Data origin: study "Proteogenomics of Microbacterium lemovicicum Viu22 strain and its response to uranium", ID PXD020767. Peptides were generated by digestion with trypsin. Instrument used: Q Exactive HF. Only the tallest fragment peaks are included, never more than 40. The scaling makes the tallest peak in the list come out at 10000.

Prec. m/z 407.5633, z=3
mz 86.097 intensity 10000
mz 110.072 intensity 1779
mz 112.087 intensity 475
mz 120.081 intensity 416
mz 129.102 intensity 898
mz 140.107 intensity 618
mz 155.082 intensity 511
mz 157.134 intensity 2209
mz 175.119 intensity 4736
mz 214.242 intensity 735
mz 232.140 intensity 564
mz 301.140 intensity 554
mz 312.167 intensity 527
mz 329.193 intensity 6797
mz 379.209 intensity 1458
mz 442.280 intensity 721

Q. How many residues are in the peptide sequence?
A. Residue count: 11.

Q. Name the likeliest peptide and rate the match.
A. IQHIDTALPGR
Probability: 99%
Close rivals: none in contention

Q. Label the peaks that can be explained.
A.
86.097 → imm. L/I
110.072 → imm. H
112.087 → imm. R-NH3
155.082 → internal PG
175.119 → y1
232.140 → y2
312.167 → y3-NH3
329.193 → y3
379.209 → b3
442.280 → y4

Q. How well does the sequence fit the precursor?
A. Error +0.6 ppm vs. calculated m/z 407.5630.

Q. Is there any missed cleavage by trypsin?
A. Zero.

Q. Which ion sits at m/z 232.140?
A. The signal at m/z 232.140 corresponds to y2, namely the last 2 residues (GR), charge 1+.

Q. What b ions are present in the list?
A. b3.